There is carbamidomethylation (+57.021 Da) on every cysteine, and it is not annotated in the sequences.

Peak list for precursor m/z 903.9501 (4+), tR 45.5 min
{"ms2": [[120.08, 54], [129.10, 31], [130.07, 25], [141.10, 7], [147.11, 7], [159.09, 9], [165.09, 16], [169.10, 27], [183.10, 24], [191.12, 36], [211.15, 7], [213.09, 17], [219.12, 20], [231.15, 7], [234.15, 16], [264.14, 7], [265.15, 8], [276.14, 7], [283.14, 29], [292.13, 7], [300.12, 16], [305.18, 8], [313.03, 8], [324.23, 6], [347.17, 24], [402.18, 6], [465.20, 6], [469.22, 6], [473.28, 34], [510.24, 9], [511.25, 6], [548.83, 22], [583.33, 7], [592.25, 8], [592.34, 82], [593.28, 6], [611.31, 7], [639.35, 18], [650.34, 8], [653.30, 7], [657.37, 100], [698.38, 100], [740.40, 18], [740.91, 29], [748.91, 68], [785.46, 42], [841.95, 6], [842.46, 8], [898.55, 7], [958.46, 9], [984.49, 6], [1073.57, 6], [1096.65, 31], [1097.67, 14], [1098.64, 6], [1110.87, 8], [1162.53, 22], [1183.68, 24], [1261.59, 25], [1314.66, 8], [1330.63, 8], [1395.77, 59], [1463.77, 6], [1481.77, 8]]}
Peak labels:
- Imm-F, 120.08
- y1-H2O, 129.10
- b3-H2O++, 141.10
- y1, 147.11
- Imm-W, 159.09
- internal-PA, 169.10
- internal-AF-CO, 191.12
- b2-NH3, 211.15
- internal-PD, 213.09
- internal-AF, 219.12
- y2, 234.15
- internal-QY-CO, 264.14
- internal-FQ, 276.14
- internal-PAN, 283.14
- internal-QY, 292.13
- internal-PDS, 300.12
- y3, 305.18
- internal-AFQ, 347.17
- internal-PANW, 469.22
- y5, 473.28
- internal-AFQY, 510.24
- y11++, 548.83
- y12++, 592.34
- internal-PDSPTI, 611.31
- y7-H2O, 639.35
- y7, 657.37
- y14++, 698.38
- y15-NH3++, 740.40
- y15-NH3++ isotope, 740.91
- y15++, 748.91
- y8, 785.46
- y16++, 841.95
- y9, 898.55
- y11, 1096.65
- y12, 1183.68
- y14, 1395.77
Possible peptides: {"VKAFQYVETHGEVCPANWTPDSPTIKPSPAASK": "90%"}
Matched intensity: 78%
Cleavages seen: 12 of 32
Taxon: Homo sapiens
Precursor neutral mass: 3611.771 Da
Order not shown by the fragments: V1-N17, P20-D21, P23-T24, P27-S28, P29-A30

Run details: The analysed material came from Homo sapiens. Precursors were fragmented using HCD.